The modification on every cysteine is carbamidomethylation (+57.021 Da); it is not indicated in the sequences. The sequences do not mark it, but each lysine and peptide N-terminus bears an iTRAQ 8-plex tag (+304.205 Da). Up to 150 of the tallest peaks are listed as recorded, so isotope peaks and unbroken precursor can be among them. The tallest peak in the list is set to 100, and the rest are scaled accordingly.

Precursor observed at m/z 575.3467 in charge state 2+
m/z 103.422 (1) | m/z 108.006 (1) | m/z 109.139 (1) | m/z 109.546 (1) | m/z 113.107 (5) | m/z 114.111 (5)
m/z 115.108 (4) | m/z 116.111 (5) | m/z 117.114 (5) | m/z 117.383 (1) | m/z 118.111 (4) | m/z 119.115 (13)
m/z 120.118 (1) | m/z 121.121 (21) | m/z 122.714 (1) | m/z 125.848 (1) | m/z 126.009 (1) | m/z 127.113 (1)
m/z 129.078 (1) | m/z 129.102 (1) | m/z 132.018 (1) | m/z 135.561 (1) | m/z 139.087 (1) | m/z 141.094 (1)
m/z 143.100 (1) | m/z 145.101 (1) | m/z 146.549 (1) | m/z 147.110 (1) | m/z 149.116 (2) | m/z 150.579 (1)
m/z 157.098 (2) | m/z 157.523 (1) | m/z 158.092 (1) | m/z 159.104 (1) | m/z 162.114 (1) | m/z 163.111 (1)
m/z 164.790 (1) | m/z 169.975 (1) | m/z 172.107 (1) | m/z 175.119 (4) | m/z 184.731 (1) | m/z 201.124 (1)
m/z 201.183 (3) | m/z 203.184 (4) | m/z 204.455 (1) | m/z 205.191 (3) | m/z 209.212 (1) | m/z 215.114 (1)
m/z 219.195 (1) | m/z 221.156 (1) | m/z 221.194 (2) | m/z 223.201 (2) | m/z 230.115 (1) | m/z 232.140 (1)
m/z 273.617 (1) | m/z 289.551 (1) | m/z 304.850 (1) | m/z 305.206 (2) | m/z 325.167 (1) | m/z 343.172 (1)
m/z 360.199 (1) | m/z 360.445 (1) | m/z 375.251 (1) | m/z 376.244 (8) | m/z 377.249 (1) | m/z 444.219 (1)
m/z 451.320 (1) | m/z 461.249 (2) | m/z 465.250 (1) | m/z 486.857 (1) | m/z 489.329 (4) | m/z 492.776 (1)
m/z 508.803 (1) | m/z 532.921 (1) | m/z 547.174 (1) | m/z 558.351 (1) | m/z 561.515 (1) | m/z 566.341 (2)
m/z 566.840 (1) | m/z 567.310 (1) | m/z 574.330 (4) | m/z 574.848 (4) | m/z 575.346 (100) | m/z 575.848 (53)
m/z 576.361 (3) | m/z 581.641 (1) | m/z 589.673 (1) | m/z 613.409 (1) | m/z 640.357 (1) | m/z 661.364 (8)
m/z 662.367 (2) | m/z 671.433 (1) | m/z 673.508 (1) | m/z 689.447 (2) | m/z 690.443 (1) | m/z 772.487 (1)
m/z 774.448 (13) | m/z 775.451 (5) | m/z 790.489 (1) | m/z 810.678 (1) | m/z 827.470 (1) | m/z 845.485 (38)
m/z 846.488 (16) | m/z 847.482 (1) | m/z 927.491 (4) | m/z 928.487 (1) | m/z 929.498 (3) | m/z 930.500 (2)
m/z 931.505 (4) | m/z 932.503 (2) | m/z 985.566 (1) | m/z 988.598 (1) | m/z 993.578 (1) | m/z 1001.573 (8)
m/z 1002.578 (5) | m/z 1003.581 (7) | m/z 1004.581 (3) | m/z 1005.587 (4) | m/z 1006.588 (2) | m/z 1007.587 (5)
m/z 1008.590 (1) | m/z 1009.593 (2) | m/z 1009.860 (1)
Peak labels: y1 +R (175.119), y2 +G (232.140), y3 +Q (360.199), y4 +T (461.249), y6 +SI (661.364), y7 +L (774.448), b1 +A (376.244), b2 +L (489.329), b4 +SI (689.447), b5 +T (790.489), y1-17 (158.092), y2-17 (215.114), y3-17 (343.172), y4-17 (444.219), b3-18 (558.351), b4-18 (671.433), b5-18 (772.487), p-18^2+ (566.341), p^2+ (575.346), reporter (113.107), reporter (114.111), reporter (115.108), reporter (116.111), reporter (117.114), reporter (118.111), reporter (119.115), reporter (120.118), reporter (121.121), b1 iso1 (377.249), p-18^2+ iso1 (566.840), p^2+ iso1 (575.848), y6 iso1 (662.367), b4 iso1 (690.443), y7 iso1 (775.451)
Match: ALSITQGR [high]
PTMs: only the fixed ones
Mass error: -2.8 ppm
Backbone bonds with an ion: 6 of 7
Order taken from the database: S3-I4

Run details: The biological source of the sample is Phaeodactylum tricornutum. Recorded for this sample: material: cells; fraction: fraction 4. Instrument of acquisition: LTQ Orbitrap Velos.